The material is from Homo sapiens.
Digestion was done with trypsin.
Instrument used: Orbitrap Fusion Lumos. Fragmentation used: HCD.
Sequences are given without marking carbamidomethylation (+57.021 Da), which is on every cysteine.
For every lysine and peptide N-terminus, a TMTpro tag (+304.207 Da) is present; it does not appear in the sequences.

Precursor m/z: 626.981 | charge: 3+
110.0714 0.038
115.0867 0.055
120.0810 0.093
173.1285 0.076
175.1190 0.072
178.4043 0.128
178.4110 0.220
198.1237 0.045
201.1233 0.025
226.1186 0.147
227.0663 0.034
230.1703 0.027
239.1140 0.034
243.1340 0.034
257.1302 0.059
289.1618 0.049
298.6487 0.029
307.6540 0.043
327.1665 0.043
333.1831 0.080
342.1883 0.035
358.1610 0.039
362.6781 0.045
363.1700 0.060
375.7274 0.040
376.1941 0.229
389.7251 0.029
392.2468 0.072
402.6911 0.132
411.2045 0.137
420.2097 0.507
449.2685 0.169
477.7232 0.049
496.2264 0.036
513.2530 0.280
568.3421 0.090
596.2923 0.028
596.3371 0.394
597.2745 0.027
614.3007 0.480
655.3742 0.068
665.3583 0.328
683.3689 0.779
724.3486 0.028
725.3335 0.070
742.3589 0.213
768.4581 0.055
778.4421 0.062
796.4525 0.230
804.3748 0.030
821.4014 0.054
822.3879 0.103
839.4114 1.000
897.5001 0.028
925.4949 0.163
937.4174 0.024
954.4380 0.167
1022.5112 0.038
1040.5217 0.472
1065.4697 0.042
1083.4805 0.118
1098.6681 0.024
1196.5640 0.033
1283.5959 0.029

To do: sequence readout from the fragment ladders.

The neutral mass is 1877.921 Da for the 3+ precursor at m/z 626.981.

The y-ion series, read from the C-terminus, with a start of 19.018 (water plus a proton):
y1 175.1190: +156.1012 = R
y2 289.1618: +114.0428 = N
y3 376.1941: +87.0323 = S
y4 513.2530: +137.0589 = H
y5 614.3007: +101.0477 = T
y6 742.3589: +128.0582 = Q
y7 839.4114: +97.0525 = P
y8 954.4380: +115.0266 = D
y9 1083.4805: +129.0425 = E
y10 1196.5640: +113.0835 = L/I
y11 1283.5959: +87.0319 = S
MH+ - last y ion: 595.33 = possibly Q + Y, after taking off the terminal +304.21

b ladder as read from the N-terminus, with a proton (1.007) as the base:
b1 392.2468: +391.2395 = S with the terminal +304.21
b2 449.2685: +57.0217 = G
b3 596.3371: +147.0686 = F
b4 683.3689: +87.0318 = S
b5 796.4525: +113.0836 = L/I
b6 925.4949: +129.0424 = E
b7 1040.5217: +115.0268 = D

The peptide SGFSLEDPQTHSNR is the match, with a theoretical mass of 1877.919 Da. The ladders do not distinguish L from I.

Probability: 99%
Explained peaks: imm H (110.0714); imm F (120.0810); SL-28 internal (173.1285); y1 (175.1190); PQ-28 internal (198.1237); SL internal (201.1233); PQ internal (226.1186); TH internal (239.1140); LE internal (243.1340); y4^2+ (257.1302); y2 (289.1618); y5-18^2+ (298.6487); y5^2+ (307.6540); PQT internal (327.1665); LED internal (358.1610); y6-18^2+ (362.6781); y6-17^2+ (363.1700); y3 (376.1941); b1 (392.2468); y7-18^2+ (411.2045); y7^2+ (420.2097); b2 (449.2685); y8^2+ (477.7232); y4-17 (496.2264); y4 (513.2530); a3 (568.3421); y5-18 (596.2923); b3 (596.3371); y5-17 (597.2745); y5 (614.3007); a4 (655.3742); b4-18 (665.3583); b4 (683.3689); y6-18 (724.3486); y6-17 (725.3335); y6 (742.3589); a5 (768.4581); b5-18 (778.4421); b5 (796.4525); y7-18 (821.4014); y7-17 (822.3879); y7 (839.4114); a6 (897.5001); b6 (925.4949); y8-17 (937.4174); y8 (954.4380); b7-18 (1022.5112); b7 (1040.5217); y9-18 (1065.4697); y9 (1083.4805); y10 (1196.5640); y11 (1283.5959)